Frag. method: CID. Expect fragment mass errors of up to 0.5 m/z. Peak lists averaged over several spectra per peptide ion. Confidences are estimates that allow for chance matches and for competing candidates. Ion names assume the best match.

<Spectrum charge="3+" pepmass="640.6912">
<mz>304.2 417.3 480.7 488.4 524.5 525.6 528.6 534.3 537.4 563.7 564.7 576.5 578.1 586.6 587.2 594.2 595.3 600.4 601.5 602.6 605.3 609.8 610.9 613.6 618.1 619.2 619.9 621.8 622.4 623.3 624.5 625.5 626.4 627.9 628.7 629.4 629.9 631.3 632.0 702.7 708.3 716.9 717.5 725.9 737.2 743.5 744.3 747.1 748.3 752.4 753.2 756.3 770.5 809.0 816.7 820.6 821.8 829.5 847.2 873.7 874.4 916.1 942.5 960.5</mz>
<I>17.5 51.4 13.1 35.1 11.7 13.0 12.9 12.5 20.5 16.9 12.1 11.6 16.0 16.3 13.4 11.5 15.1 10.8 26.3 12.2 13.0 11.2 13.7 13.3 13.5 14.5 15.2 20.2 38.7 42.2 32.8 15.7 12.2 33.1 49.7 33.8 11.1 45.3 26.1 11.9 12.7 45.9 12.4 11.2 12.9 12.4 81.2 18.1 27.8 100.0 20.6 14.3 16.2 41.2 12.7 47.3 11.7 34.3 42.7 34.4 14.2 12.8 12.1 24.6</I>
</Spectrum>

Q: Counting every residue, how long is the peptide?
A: It contains 17 residues.

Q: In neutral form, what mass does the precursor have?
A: 1919.052 Da, i.e. (m/z − 1.00728) × 3.

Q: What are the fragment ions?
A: 304.2 y2; 417.3 y3; 488.4 y4; 601.5 y5; 537.4 y10²⁺; 756.3 y14²⁺; 829.5 y15²⁺; 748.3 b6; 524.5 b9²⁺; 716.9 b13²⁺; 752.4 b14²⁺; 809.0 b15²⁺; 873.7 b16²⁺; 480.7 y9²⁺ or b8²⁺; 587.2 y11²⁺ or b11-H2O²⁺; 960.5 y9 or b8; 602.6 y5+i

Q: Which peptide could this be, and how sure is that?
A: YVFPQIVLSGSQLALER
Estimated confidence: 99%

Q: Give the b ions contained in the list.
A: b6, b9, b13, b14, b15 and b16.

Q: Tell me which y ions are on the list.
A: y2, y3, y4, y5, y10, y14 and y15.

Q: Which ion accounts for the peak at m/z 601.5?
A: m/z 601.5 = y5; the last 5 residues (LALER), charge 1+.